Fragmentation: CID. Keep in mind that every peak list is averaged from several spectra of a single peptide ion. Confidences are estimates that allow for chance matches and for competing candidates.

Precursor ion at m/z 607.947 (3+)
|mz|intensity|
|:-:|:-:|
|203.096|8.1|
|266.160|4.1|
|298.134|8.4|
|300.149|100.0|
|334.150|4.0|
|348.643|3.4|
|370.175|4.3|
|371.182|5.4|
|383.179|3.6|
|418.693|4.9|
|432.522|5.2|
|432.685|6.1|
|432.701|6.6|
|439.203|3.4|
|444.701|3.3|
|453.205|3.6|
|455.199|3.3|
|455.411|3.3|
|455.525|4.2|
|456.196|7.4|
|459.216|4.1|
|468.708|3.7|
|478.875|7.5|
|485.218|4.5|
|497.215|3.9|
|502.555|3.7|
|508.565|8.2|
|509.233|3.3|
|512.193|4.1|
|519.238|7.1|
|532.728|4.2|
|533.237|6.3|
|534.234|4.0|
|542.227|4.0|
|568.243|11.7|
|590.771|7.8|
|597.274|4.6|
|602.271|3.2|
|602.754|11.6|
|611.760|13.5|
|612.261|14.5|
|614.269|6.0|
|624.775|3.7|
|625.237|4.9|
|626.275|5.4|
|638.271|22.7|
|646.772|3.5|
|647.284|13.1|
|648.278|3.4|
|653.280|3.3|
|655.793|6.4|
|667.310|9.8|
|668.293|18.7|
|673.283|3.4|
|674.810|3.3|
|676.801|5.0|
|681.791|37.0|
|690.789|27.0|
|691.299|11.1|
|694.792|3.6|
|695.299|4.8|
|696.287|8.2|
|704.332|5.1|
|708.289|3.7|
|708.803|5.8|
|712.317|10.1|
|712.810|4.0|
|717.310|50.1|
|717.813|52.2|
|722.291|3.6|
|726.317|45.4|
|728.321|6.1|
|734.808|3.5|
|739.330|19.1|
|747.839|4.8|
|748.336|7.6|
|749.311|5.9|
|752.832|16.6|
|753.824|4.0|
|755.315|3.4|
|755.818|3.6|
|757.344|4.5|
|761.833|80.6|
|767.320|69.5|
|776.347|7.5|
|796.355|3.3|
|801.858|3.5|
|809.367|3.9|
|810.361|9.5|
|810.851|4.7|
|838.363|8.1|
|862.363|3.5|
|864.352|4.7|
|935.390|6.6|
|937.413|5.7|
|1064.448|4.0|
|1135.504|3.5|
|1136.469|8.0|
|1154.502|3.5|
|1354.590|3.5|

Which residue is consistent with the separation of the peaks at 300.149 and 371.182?
Gap: 71.033 | Match: alanine (A) | Residue mass: 71.037

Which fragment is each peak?
y2 = 203.10, y3 = 300.15, y4 = 371.18, b2 = 266.16, b5 = 625.24, b6 = 696.29, b6^2 = 348.64, b7 = 767.32, b8 = 864.35, b8^2 = 432.70, b9 = 935.39, b10 = 1064.45, b10^2 = 532.73, b11 = 1135.50, b11^2 = 568.24, b12^2 = 611.76, b13^2 = 647.28, b14^2 = 690.79, b15^2 = 726.32, b16^2 = 761.83, b17^2 = 810.36, b7-18 = 749.31, b9-18^2 = 459.22, b12-18^2 = 602.75, b13-18^2 = 638.27, b14-18^2 = 681.79, b15-18^2 = 717.31, b15-17^2 = 717.81, b16-18^2 = 752.83, b17-17^2 = 801.86, a6 = 668.29, a7 = 739.33, precursor-17^3 = 602.27, int PAE = 298.13, int PAEAS = 456.20, b12^2 13C = 612.26, b14^2 13C = 691.30, b17^2 13C = 810.85

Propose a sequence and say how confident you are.
HKDDEAAPAEASASAAPPS - confident, 99%

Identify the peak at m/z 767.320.
m/z 767.320: b7, the first 7 residues (HKDDEAA), charge 1+.

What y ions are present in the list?
y2, y3 and y4.

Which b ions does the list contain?
b2, b5, b6, b7, b8, b9, b10, b11, b12, b13, b14, b15, b16 and b17.